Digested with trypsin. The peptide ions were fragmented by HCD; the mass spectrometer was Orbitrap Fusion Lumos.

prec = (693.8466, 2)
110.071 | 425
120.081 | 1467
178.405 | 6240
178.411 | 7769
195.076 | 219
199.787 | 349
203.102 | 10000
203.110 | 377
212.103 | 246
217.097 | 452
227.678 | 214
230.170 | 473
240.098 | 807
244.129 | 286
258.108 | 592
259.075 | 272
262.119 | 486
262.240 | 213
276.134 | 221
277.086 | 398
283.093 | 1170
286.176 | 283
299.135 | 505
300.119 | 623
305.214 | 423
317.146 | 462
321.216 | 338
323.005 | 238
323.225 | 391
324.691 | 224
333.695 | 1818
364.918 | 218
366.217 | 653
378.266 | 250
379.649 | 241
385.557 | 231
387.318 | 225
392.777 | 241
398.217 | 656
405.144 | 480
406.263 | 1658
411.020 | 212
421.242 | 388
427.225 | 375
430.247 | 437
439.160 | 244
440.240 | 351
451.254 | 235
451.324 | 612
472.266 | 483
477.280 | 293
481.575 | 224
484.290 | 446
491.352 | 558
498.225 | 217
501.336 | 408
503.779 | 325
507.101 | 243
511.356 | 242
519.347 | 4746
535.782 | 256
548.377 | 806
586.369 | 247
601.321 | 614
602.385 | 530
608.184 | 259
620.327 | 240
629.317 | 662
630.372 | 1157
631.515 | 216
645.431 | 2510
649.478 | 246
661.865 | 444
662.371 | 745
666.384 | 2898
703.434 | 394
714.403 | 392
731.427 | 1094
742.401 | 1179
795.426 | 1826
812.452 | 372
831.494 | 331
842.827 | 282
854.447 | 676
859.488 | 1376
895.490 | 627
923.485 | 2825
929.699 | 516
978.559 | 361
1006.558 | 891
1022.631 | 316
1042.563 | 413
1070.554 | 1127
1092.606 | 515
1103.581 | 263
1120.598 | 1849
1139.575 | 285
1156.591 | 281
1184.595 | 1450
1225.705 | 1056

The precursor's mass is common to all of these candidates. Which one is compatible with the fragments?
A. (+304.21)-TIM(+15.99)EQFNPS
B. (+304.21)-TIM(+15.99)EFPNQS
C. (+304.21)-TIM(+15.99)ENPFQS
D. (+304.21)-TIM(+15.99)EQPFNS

A = (+304.21)-TIM(+15.99)EQFNPS.

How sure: high, 99%
Peaks accounted for: {"120.081": "Imm-F", "203.102": "y2", "299.135": "y3-H2O", "300.119": "y3-NH3", "305.214": "intact tag", "317.146": "y3", "378.266": "a1", "405.144": "int M(+15.99)EQ", "406.263": "b1", "491.352": "a2", "501.336": "b2-H2O", "519.347": "b2", "602.385": "b3-CH4SO", "666.384": "b3", "731.427": "b4-CH4SO", "795.426": "b4", "859.488": "b5-CH4SO", "895.490": "a5", "923.485": "b5", "1006.558": "b6-CH4SO", "1042.563": "a6", "1070.554": "b6", "1120.598": "b7-CH4SO", "1184.595": "b7"}